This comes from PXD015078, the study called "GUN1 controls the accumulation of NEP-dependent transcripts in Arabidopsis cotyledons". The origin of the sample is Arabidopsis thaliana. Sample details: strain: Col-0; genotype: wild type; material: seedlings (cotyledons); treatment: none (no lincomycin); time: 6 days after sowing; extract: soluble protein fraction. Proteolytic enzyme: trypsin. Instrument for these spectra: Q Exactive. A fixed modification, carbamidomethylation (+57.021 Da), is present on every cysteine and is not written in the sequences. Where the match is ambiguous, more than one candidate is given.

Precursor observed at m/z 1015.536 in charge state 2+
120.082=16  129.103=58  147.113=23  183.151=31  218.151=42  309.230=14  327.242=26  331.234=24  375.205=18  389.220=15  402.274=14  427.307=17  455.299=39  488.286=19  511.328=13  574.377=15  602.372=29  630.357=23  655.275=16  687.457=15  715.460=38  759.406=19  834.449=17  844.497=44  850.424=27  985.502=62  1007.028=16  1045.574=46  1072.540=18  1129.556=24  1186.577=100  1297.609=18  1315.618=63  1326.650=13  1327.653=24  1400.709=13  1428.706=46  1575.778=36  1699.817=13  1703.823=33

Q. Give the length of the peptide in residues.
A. A total of 20 residues.

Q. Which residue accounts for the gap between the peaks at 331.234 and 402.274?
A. It works out to 71.040, which fits alanine (A) (residue mass 71.037).

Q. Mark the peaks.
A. 147.11: y1+ +K | 218.15: y2+ +A | 331.23: y3+ +I | 402.27: y4+ +A | 630.36: y6+ +NN | 759.41: y7+ +E | 985.50: y9+ +PE | 1072.54: y10+ +S | 1129.56: y11+ +G | 1186.58: y12+ +G | 1315.62: y13+ +E | 1428.71: y14+ +L | 1575.78: y15+ +F | 1703.82: y17+ +GA | 327.24: b3+ +KVV | 455.30: b5+ +GA | 602.37: b6+ +F | 715.46: b7+ +L | 844.50: b8+ +E | 1045.57: b11+ +GGS | 1400.71: b14+ +PEE | 1699.82: b17+ +NNA | 850.42: b17++ | 129.10: y1-H2O+ | 1297.61: y13-H2O+ | 309.23: b3-H2O+ | 427.31: a5+ | 574.38: a6+ | 687.46: a7+ | 1007.03: p-NH3++ | 375.21: internal VGAF | 389.22: internal GAFL | 655.28: internal PEENNA | 120.08: immonium F

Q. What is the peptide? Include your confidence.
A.
1) KVVGAFLEGGSPEENNAIAK: 0.99

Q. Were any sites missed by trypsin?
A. 1 left uncut: after K1.